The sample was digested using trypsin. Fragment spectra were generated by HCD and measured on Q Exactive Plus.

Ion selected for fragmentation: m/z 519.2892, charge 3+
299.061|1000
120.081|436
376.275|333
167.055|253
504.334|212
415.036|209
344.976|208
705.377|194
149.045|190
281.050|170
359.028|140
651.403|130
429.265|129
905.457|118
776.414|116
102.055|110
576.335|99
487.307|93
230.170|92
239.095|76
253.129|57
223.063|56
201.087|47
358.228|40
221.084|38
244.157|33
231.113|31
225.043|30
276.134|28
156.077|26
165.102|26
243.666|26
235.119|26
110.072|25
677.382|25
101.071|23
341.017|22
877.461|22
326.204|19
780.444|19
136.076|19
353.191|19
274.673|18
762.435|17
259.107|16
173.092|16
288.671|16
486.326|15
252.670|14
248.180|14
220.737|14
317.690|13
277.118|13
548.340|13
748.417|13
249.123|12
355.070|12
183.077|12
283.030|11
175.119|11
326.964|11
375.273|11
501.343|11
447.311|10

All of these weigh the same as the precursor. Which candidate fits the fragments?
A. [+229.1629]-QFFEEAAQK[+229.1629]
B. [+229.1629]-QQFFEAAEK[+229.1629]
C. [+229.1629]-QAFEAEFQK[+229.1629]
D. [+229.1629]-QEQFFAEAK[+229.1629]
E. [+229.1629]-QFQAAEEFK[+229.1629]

C ([+229.1629]-QAFEAEFQK[+229.1629]).

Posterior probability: 99%
Fragment matches:
- y1 +K[+229.1629], 376.275
- y2 +Q, 504.334
- y2 2+, 252.670
- y3 +F, 651.403
- y3 2+, 326.204
- y4 +E, 780.444
- b1 +[+229.1629]-Q, 358.228
- b2 +A, 429.265
- b3 +F, 576.335
- b4 +E, 705.377
- b5 +A, 776.414
- b6 +E, 905.457
- y2-H2O, 486.326
- y2-NH3, 487.307
- y2-NH3 2+, 244.157
- y3-NH3 2+, 317.690
- y4-H2O, 762.435
- a3, 548.340
- a4, 677.382
- a5, 748.417
- a6, 877.461
- imm. Q, 101.071
- imm. E, 102.055
- imm. F, 120.081
- whole tag, 230.170